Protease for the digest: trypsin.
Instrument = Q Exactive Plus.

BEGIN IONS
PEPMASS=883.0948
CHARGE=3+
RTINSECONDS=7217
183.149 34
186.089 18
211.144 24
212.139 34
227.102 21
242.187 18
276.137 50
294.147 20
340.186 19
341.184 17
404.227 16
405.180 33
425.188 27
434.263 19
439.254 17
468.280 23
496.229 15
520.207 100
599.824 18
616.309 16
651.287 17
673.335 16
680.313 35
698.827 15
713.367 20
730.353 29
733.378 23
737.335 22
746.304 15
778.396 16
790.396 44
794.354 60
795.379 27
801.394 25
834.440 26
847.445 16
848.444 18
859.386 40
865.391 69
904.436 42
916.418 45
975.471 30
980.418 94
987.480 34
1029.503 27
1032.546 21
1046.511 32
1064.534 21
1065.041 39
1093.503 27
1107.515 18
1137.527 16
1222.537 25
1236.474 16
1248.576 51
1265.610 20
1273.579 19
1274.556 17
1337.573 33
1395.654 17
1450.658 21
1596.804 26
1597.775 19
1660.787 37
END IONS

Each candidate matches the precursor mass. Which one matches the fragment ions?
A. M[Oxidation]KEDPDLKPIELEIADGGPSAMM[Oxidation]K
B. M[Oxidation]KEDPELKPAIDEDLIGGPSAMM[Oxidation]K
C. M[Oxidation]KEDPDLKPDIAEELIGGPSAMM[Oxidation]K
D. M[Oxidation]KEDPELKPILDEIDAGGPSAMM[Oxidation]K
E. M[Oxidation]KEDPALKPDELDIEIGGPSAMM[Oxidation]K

Final answer: D, M[Oxidation]KEDPELKPILDEIDAGGPSAMM[Oxidation]K.

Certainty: strong
Other contenders: M[Oxidation]KEDPELKPILDEIDAGGPSAM[Oxidation]MK (very weak)
Annotated peaks (best match):
ion	m/z
int PI-CO	183.15
int AGG	186.09
int PI	211.14
b2-CH4SO	212.14
int PE	227.10
int LK	242.19
b2	276.14
y2	294.15
int PEL	340.19
b3-CH4SO	341.18
b3	405.18
y3	425.19
int PILD	439.25
int PELK	468.28
y4	496.23
b4	520.21
y6-CH4SO	616.31
y7-CH4SO	673.34
y6	680.31
b12^2+	713.37
y8-CH4SO	730.35
y7	737.34
b6	746.30
y8	794.35
y9-CH4SO	801.39
b14^2+	834.44
b7	859.39
y9	865.39
y10-CH4SO	916.42
b18-H2O^2+	975.47
y10	980.42
b8	987.48
y11-CH4SO	1029.50
y20^2+	1064.53
y20^2+ M+1	1065.04
y11	1093.50
y12	1222.54
y13-CH4SO	1273.58
y13	1337.57
y14	1450.66
y16-CH4SO	1596.80
y16	1660.79